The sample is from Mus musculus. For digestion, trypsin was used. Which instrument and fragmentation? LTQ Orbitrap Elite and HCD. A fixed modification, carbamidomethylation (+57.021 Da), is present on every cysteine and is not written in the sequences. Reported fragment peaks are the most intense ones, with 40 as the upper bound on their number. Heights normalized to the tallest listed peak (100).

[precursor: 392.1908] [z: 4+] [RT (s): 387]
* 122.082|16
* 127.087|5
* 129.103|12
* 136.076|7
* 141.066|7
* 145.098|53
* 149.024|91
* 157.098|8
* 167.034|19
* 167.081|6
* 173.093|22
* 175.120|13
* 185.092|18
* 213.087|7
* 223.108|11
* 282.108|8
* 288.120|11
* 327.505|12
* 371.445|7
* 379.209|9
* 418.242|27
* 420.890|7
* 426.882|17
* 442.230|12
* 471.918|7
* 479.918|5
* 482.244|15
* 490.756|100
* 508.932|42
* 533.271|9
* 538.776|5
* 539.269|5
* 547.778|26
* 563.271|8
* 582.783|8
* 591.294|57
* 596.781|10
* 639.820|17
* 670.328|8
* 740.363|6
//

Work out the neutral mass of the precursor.
First m/z − 1.00728, then × 4: 1564.734 Da.

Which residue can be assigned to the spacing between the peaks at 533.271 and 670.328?
The step is 137.057; histidine (H) has residue mass 137.059 and matches it.

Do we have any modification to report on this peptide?
None.

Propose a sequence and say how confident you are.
{"TADPSNPGRHDSVGR": "confident"}

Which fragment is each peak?
- 129.103: internal VG-CO
- 145.098: a_2
- 157.098: internal VG
- 167.081: internal PS-H2O
- 173.093: b_2
- 175.120: y_1
- 185.092: internal PS
- 213.087: internal DP
- 288.120: b_3
- 327.505: y_9+++
- 418.242: y_4
- 426.882: y_12+++
- 442.230: y_8++
- 482.244: y_9-NH3++
- 490.756: y_9++
- 533.271: y_5
- 538.776: y_10-H2O++
- 539.269: y_10-NH3++
- 547.778: y_10++
- 563.271: internal PGRHD
- 582.783: y_11-NH3++
- 591.294: y_11++
- 639.820: y_12++
- 670.328: y_6

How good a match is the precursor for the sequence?
From the calculated m/z, 392.1908, an error of -0.1 ppm follows.

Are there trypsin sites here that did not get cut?
Number missed: 1, directly after R9.

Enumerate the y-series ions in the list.
y1, y4, y5, y6, y8, y9, y10, y11 and y12.

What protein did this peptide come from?
Spermatogenesis-associated serine-rich protein 2 (Spats2, Q8K1N4), residues 461 to 475.